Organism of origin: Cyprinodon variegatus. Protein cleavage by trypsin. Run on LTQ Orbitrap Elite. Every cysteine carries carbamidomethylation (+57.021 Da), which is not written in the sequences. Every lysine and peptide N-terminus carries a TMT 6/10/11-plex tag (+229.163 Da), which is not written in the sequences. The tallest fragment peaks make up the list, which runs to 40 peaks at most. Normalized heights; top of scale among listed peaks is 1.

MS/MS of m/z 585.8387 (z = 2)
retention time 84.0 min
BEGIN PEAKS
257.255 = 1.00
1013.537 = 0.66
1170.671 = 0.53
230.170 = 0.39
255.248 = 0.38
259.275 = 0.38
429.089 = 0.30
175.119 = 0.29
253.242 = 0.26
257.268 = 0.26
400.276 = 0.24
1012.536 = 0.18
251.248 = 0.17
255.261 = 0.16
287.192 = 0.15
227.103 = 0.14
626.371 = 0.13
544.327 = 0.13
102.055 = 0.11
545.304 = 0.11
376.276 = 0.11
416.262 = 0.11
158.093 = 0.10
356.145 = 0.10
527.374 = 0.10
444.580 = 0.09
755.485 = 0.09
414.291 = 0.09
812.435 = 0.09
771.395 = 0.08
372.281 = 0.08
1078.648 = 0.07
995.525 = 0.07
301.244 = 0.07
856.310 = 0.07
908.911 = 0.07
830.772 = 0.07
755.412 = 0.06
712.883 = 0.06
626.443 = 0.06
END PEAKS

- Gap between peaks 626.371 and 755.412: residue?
  Measured gap 129.041 versus residue mass 129.043: a match to glutamate (E).

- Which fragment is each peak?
  175.12 = y1+ +R, 416.26 = y4+ +GLA, 545.30 = y5+ +E, 771.40 = y7+ +PE, 287.19 = b1+ +G, 400.28 = b2+ +L, 626.37 = b4+ +PE, 755.41 = b5+ +E, 812.44 = b6+ +G, 158.09 = y1-NH3+, 372.28 = a2+, 1170.67 = p+, 102.06 = imm E, 230.17 = whole tag

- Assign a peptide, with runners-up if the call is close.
  GLPEEGLAR [0.99]

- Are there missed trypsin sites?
  Zero.